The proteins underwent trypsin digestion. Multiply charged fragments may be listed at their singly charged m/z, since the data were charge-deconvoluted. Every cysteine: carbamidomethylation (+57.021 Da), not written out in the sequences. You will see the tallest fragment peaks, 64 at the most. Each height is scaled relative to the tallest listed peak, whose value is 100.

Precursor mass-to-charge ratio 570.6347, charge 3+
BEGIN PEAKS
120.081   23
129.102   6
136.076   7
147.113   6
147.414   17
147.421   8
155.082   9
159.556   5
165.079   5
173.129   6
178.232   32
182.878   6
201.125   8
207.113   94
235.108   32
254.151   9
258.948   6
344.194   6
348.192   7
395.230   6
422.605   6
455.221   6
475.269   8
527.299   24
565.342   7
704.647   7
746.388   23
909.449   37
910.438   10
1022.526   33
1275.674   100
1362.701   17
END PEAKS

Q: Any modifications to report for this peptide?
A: No, none to report.

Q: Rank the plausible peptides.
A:
* SFLSPGVIYHVDFTK - 0.99

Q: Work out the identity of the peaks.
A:
mz,ion
147.113,y1
395.230,y3
746.388,y6
909.449,y7
455.221,y7++
1022.526,y8
1275.674,y11
1362.701,y12
235.108,b2
348.192,b3
129.102,y1-H2O
207.113,a2
155.082,internal-PG
173.129,internal-LS-CO
201.125,internal-LS
254.151,internal-PGV
120.081,imm. F
136.076,imm. Y

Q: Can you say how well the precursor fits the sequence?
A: A theoretical m/z of 570.6348 puts the error at -0.1 ppm.

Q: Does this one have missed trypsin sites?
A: No missed cleavages.

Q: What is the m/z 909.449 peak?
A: That's y7 at m/z 909.449, in other words the last 7 residues (YHVDFTK), charge 1+.

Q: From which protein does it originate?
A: Prolyl endopeptidase (LOC113496371, A0A7E5VSN9, Trichoplusia ni), residues 456 to 470.